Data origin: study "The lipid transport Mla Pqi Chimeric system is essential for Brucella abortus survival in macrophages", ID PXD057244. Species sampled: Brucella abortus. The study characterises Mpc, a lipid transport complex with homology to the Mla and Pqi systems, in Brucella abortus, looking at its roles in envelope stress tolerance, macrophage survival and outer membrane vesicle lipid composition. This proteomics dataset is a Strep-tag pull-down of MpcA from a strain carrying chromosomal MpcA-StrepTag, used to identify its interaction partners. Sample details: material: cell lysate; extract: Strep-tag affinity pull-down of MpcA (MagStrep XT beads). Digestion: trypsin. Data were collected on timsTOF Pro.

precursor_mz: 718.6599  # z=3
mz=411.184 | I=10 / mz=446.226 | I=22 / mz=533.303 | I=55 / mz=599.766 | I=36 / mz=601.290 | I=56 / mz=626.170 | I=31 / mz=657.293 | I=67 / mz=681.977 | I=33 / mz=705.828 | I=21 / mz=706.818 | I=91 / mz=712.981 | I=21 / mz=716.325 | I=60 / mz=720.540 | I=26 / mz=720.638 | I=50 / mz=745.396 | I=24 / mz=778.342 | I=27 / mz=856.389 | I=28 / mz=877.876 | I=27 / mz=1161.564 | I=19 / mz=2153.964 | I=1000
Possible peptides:
* LAMQYHPDRNPDDPEAER, 0.90
PTMs: none
Intensity explained: 74%
Cleavages seen: 5 of 17
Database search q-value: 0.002
Protein match: Chaperone protein DnaJ (dnaJ, Q57AD6)
Species: Brucella abortus
Order taken from the database: L1-H6, R9-D12, P14-R18
Matched peaks:
  2153.964 precursor+
  657.293 y11++
  716.325 y6+
  601.290 y5+
  599.766 y10++
  705.828 y12++
  712.981 precursor-NH3+++